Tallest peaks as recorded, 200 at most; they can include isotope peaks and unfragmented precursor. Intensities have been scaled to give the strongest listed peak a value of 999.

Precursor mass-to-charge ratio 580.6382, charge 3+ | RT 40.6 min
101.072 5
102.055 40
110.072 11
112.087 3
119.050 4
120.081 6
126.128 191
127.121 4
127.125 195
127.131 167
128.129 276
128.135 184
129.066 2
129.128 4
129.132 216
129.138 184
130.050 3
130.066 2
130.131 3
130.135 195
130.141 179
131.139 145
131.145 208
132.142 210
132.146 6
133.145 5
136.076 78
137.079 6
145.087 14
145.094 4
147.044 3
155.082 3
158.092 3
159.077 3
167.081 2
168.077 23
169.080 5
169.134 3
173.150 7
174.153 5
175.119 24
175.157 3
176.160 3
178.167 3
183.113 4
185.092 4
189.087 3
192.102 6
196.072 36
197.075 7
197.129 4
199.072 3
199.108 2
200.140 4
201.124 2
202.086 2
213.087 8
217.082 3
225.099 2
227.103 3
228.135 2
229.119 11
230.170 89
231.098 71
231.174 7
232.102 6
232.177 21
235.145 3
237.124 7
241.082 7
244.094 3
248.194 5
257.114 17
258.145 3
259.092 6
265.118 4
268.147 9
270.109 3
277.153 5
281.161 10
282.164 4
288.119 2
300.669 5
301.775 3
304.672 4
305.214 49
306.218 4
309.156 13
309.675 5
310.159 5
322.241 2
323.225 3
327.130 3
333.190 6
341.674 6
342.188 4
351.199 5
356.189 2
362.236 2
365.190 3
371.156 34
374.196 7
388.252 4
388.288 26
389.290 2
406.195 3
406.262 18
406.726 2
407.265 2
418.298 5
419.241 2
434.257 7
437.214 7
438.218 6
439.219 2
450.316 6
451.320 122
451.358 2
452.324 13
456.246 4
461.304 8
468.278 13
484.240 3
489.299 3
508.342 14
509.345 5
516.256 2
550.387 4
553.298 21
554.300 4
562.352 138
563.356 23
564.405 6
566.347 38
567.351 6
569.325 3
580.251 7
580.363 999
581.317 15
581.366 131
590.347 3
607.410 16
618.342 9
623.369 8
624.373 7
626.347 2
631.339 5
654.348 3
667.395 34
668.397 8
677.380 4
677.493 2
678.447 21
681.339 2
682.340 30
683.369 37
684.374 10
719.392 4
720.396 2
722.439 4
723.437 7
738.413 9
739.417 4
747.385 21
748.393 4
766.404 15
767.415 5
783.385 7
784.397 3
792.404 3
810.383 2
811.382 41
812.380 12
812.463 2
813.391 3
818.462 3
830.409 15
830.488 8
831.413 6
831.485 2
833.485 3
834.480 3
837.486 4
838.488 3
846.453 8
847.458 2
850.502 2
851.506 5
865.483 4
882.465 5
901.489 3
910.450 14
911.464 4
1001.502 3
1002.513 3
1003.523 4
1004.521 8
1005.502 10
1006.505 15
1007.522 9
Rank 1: (tmtpro)-TM(ox)EEVYTDK(tmtpro) (99%)
Mods: a TMTpro tag on the N-terminus, oxidation on M2 and a TMTpro tag on K9
Formula: C63[13C]14H124N12[15N]4O26S
Theoretical neutral mass: 1738.8944 Da
Mass error: -1.0 ppm
Share of listed intensity explained: 55%
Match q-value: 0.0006
Ions assigned:
mz,ion
102.055,imm. E
126.128,reporter
127.121,reporter
127.125,reporter
127.131,reporter
128.129,reporter
128.135,reporter
129.128,reporter
129.132,reporter
129.138,reporter
130.131,reporter
130.135,reporter
130.141,reporter
131.139,reporter
131.145,reporter
132.142,reporter
132.146,reporter
133.145,reporter
136.076,imm. Y
137.079,imm. Y iso1
305.214,tag ion
306.218,tag ion iso1
406.262,b1
406.726,y4-H2O++
407.265,b1 iso1
451.320,y1
452.324,y1 iso1
489.299,b2-CH4SO
553.298,b2
554.300,b2 iso1
566.347,y2
567.351,y2 iso1
618.342,b3-CH4SO
654.348,a3
667.395,y3
668.397,y3 iso1
682.340,b3
747.385,b4-CH4SO
748.393,b4-CH4SO iso1
783.385,a4
811.382,b4
812.380,b4 iso1
813.391,b4 iso2
846.453,b5-CH4SO
847.458,b5-CH4SO iso1
910.450,b5

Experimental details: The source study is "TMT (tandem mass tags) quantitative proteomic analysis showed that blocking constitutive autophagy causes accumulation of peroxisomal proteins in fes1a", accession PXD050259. Source species: Arabidopsis thaliana. Sample conditions: material: seedlings; medium: MS solid medium. Protein digestion was performed with trypsin. Acquired on Q Exactive HF with HCD.